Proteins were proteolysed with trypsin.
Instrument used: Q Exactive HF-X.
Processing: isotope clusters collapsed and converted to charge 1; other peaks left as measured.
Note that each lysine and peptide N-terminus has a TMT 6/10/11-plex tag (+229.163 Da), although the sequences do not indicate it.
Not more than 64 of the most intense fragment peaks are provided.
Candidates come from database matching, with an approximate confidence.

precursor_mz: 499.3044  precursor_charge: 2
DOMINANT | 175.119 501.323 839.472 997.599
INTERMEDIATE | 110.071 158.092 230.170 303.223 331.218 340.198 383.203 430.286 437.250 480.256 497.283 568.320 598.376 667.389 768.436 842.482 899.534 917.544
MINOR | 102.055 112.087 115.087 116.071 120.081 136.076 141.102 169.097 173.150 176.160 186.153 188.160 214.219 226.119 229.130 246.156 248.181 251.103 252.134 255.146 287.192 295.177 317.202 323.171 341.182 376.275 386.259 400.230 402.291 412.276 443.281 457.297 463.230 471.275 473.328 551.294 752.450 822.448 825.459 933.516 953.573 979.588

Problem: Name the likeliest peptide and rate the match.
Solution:
- TVAPPGAR	0.99

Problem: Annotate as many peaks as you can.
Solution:
112.087	immonium R-NH3
158.092	y_1-NH3
175.119	y_1
226.119	internal PGA
229.130	y_2-NH3
230.170	whole tag
246.156	y_2
252.134	internal PPG
303.223	a_1
323.171	internal APPG
331.218	b_1
383.203	y_4-NH3
400.230	y_4
402.291	a_2
412.276	b_2-H2O
430.286	b_2
473.328	a_3
480.256	y_5-NH3
497.283	y_5
501.323	b_3
551.294	y_6-NH3
568.320	y_6
598.376	b_4
667.389	y_7
752.450	b_6
997.599	prec

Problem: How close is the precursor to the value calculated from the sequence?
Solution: theoretical_mz=499.3032; error=+2.3 ppm.

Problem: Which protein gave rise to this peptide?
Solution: Heterogeneous nuclear ribonucleoprotein U (HNRNPU, Q00839), residues 197 to 204.